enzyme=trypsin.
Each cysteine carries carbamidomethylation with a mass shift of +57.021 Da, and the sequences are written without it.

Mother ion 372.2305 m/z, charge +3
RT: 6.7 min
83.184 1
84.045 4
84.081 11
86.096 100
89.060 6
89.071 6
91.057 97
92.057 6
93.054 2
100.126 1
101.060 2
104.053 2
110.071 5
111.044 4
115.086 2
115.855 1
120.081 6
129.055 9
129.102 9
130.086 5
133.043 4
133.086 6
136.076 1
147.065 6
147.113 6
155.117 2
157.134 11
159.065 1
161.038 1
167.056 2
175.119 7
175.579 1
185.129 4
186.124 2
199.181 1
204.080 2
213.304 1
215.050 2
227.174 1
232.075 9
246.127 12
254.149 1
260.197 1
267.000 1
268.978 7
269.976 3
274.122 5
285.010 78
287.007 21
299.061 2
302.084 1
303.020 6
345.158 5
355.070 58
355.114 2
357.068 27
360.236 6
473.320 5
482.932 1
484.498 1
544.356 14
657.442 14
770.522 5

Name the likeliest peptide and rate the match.
IACLIALGKR
Conf.: confident

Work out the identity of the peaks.
84.081,imm K-NH3
86.096,imm L/I
133.043,imm C(cam)
157.134,a2
175.119,y1
185.129,b2
345.158,b3
360.236,y3
473.320,y4
544.356,y5
657.442,y6
770.522,y7

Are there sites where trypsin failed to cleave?
1 left uncut: after K9.

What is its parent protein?
Oxygen-insensitive NADPH nitroreductase (rdxA, O25608, Helicobacter pylori), residues 182 to 191.

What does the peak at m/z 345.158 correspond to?
That's b3 at m/z 345.158, in other words the first 3 residues (IAC), charge 1+.

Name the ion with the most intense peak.
At m/z 86.096 the ion is imm L/I, which denotes the immonium ion of leucine or isoleucine.